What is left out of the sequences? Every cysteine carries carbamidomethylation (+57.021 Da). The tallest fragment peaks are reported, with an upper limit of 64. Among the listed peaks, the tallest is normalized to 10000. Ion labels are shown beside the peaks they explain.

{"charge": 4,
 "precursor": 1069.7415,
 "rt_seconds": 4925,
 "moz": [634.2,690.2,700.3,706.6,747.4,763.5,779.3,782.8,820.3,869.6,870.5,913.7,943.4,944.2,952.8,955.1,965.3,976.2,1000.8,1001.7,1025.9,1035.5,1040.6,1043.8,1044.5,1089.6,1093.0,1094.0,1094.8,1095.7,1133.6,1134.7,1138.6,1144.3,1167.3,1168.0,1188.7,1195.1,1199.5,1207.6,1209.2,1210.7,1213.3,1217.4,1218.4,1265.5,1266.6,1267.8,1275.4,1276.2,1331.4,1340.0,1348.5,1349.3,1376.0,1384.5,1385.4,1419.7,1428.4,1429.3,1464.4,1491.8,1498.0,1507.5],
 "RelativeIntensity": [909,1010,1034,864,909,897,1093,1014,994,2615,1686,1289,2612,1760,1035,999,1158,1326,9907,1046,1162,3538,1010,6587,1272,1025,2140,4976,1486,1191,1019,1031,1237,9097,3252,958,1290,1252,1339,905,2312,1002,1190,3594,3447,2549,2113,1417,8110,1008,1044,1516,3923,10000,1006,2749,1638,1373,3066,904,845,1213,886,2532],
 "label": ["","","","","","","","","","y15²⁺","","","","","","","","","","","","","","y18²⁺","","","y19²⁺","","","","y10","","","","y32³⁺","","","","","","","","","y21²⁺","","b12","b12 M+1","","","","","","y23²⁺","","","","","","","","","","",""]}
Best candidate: FVEDSAESEDGVSASAFDFTVSNFVDNLYGYPEGKDVLR (probable)
Modifications: none; Calculated monoisotopic mass: 4274.9444 Da; Mass error: -1.8 ppm; Share of listed intensity explained: 20%; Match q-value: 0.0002

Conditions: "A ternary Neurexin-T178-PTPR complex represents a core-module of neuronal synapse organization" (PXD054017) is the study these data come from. The study's record names Mus musculus and Rattus norvegicus. Recorded for this sample: material: brain membrane fraction; treatment: affinity purification with anti-GBRG2; method: Orbitrap Elite, CID top10. Enzymatic digestion was performed using trypsin. The technique used to fragment the peptides was CID. The fragment scans are low resolution (about ±0.5 m/z).